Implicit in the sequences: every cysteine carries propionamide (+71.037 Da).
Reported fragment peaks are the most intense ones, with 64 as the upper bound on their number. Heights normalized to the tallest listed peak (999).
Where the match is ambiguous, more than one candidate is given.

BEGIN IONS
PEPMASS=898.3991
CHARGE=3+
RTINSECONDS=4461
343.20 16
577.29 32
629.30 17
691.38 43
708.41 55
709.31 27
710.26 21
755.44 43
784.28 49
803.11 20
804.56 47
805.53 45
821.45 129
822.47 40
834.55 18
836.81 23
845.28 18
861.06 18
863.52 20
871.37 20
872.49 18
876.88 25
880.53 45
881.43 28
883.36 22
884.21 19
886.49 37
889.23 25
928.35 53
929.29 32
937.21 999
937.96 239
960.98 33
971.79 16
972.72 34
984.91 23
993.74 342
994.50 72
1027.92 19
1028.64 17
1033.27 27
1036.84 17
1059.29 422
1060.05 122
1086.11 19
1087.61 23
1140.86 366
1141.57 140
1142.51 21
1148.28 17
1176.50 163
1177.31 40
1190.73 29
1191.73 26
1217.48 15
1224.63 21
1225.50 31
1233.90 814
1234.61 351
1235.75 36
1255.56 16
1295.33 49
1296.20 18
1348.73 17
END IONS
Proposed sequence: NIDAYMIPSSDNHQSEYVGDYFK
Estimated probability: 90%
Also possible: none
Chemical formula: C119H169N29O41S
Mass error: +0.1 ppm
Share of listed intensity explained: 62%
Bond coverage: 7 of 22
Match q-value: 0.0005
Protein match: Peptidase, M24 family (CD630_22610, Q185D0)
Observed mass: 2692.175 Da
Assigned peaks: 937.21 -> y16(2+), 993.74 -> y17(2+), 1059.29 -> y18(2+), 1140.86 -> y19(2+), 1176.50 -> y20(2+), 1233.90 -> y21(2+), 577.29 -> b5, 708.41 -> b6, 821.45 -> b7, 1033.27 -> b18(2+), 691.38 -> b6-NH3, 709.31 -> b6+i, 822.47 -> b7+i

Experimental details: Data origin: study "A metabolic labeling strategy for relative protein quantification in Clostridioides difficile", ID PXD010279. Species sampled: Clostridioides difficile 630. The sample: strain: 630Δerm; material: cells; extract: cytosolic protein fraction; medium: brain heart infusion (BHI) complex medium; time: late exponential phase; internal standard: 15N-labelled cells grown on 15N-CDCM. Proteins were cut into peptides with trypsin. Fragment spectra were generated by CID and measured on LTQ Orbitrap Velos. Fragments were measured at unit resolution, so match them within 0.5 m/z.